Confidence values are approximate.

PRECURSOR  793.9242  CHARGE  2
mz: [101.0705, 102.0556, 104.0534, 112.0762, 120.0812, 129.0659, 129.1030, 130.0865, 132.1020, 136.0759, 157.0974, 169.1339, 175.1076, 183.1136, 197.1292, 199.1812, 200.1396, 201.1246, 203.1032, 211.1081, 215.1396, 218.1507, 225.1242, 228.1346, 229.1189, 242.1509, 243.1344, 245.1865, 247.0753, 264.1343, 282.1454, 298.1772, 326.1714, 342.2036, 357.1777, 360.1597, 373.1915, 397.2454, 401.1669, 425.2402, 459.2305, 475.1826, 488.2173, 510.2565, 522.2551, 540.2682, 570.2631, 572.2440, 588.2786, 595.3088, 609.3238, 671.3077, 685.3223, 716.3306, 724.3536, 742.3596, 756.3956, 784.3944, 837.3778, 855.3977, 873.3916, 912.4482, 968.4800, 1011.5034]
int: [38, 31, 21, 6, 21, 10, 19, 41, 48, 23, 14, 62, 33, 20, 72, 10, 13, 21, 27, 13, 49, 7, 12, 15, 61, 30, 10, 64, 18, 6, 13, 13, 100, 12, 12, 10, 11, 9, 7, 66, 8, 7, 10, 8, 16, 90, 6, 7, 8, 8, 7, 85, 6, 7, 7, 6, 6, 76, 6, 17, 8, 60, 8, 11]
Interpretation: TTPVEVDMLQVELI (confidence 0.90)
Modifications: none | Elemental formula: C70H119N15O24S | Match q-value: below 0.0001 | Precursor neutral mass: 1585.834 Da
Peak annotations: 132.1020 (y1); 245.1865 (y2); 203.1032 (b2); 742.3596 (b7); 873.3916 (b8); 282.1454 (b3-H2O); 510.2565 (b5-H2O); 609.3238 (b6-H2O); 724.3536 (b7-H2O); 855.3977 (b8-H2O); 968.4800 (b9-H2O); 175.1076 (a2); 101.0705 (Q immonium); 102.0556 (E immonium); 104.0534 (M immonium)

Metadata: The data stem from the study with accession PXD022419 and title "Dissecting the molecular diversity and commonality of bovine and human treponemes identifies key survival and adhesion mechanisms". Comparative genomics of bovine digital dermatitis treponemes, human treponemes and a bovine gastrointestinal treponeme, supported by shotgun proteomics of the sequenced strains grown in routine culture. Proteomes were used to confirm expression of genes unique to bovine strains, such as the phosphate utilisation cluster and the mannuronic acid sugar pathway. Experimental condition: material: cell pellet. The digest was prepared with trypsin. Mass spectrometer: Q Exactive.